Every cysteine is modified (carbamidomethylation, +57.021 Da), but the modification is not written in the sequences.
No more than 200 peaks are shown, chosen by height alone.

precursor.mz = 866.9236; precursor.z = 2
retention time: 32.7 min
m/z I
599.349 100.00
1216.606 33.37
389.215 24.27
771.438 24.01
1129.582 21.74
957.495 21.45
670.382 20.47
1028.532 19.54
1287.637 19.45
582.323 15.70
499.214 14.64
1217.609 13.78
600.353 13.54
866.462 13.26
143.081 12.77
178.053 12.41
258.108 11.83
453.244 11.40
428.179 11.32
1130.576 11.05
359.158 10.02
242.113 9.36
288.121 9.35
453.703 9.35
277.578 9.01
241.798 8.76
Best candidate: AADTSASTADATAPINQK
Confidence: 99%
Alternatives: none close
Calculated mass: 1731.8275 Da | Mass error: +3.0 ppm | Cleavages seen: 12 of 17 | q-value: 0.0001 | Precursor neutral mass: 1731.833 Da | Residues whose order the peaks leave open: D10-A11, P14-I15, N16-K18
Marked peaks: b2 143.081 | b3 258.108 | b4 359.158 | y3 389.215 | b5-H2O 428.179 | PINQ internal 453.244 | b6-H2O 499.214 | y5-NH3 582.323 | y5 599.349 | y5+i 600.353 | y6 670.382 | y7 771.438 | y9 957.495 | y10 1028.532 | y11 1129.582 | y11+i 1130.576 | y12 1216.606 | y12+i 1217.609 | y13 1287.637

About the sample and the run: The protease here was trypsin. Instrument and fragmentation method: Q Exactive, HCD.